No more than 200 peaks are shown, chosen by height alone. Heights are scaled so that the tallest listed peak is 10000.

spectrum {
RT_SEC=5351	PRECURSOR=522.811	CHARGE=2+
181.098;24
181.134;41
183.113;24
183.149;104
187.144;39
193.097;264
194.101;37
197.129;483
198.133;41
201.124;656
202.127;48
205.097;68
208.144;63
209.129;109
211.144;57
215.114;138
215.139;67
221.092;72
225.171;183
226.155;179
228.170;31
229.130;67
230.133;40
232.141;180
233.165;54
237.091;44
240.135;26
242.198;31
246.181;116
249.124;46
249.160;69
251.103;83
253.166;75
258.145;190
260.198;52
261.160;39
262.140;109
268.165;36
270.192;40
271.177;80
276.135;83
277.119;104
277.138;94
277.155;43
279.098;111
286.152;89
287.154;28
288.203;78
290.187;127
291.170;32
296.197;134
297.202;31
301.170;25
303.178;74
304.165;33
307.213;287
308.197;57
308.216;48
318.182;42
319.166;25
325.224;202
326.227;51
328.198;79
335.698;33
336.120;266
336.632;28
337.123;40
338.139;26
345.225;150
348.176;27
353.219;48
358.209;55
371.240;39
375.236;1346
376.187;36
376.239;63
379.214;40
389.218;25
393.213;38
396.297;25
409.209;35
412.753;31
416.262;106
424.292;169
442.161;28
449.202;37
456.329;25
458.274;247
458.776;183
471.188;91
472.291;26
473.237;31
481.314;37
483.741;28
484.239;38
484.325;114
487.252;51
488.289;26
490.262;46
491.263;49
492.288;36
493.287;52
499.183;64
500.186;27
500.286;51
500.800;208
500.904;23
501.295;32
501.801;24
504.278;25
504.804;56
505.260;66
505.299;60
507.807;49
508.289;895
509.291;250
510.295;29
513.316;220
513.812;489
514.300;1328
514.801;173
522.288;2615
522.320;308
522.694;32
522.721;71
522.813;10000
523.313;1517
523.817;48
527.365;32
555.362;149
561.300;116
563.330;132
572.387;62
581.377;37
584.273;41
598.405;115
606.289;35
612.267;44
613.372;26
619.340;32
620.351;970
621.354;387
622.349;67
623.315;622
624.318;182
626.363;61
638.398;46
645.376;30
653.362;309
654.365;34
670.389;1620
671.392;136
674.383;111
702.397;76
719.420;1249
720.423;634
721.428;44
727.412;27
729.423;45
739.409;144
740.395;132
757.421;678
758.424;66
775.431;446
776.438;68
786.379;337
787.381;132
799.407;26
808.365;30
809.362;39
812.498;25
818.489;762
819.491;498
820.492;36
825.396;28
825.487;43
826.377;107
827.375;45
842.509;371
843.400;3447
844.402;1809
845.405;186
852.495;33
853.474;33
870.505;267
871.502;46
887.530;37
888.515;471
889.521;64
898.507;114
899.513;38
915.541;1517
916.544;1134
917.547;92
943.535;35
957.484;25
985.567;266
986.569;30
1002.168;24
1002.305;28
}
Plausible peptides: {"RLTIADSIR": "99%"}
Elemental formula: C44H81N15O14; Calculated mass: 1043.6087 Da; Intensity explained: 42%; Species: Chlorobaculum tepidum; Precursor neutral mass: 1043.607 Da; Order not shown by the fragments: none
Peak assignments: 288.203 -> y2+, 375.236 -> y3+, 490.262 -> y4+, 561.300 -> y5+, 674.383 -> y6+, 775.431 -> y7+, 888.515 -> y8+, 270.192 -> b2+, 371.240 -> b3+, 484.325 -> b4+, 555.362 -> b5+, 670.389 -> b6+, 335.698 -> b6++, 757.421 -> b7+, 379.214 -> b7++, 870.505 -> b8+, 271.177 -> y2-NH3+, 358.209 -> y3-NH3+, 473.237 -> y4-NH3+, 253.166 -> b2-NH3+, 653.362 -> b6-NH3+, 739.409 -> b7-H2O+, 740.395 -> b7-NH3+, 852.495 -> b8-H2O+, 853.474 -> b8-NH3+, 242.198 -> a2+, 456.329 -> a4+, 527.365 -> a5+, 729.423 -> a7+, 842.509 -> a8+, 513.812 -> parent-H2O++, 514.300 -> parent-NH3++, 522.813 -> parent++, 376.239 -> y3+ 13C, 514.801 -> parent-NH3++ 13C, 523.313 -> parent++ 13C, 523.817 -> parent++ 13C2, 654.365 -> b6-NH3+ 13C, 671.392 -> b6+ 13C, 758.424 -> b7+ 13C, 776.438 -> y7+ 13C, 871.502 -> b8+ 13C, 889.521 -> y8+ 13C
Likely also present: KPVVGFIAGR, 2+, precursor 522.32. Ions: 226.155 -> b2+, 232.141 -> y2+, 303.178 -> y3+, 325.224 -> b3+, 416.262 -> y4+, 424.292 -> b4+, 481.314 -> b5+, 563.330 -> y5+, 620.351 -> y6+, 719.420 -> y7+, 818.489 -> y8+, 915.541 -> y9+

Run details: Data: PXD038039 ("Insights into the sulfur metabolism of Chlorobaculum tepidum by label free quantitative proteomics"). This one is from Chlorobaculum tepidum TLS. The sample: material: whole cell lysate; time: 40 hours post incubation. Proteins were cut into peptides with trypsin. Frag. method: HCD.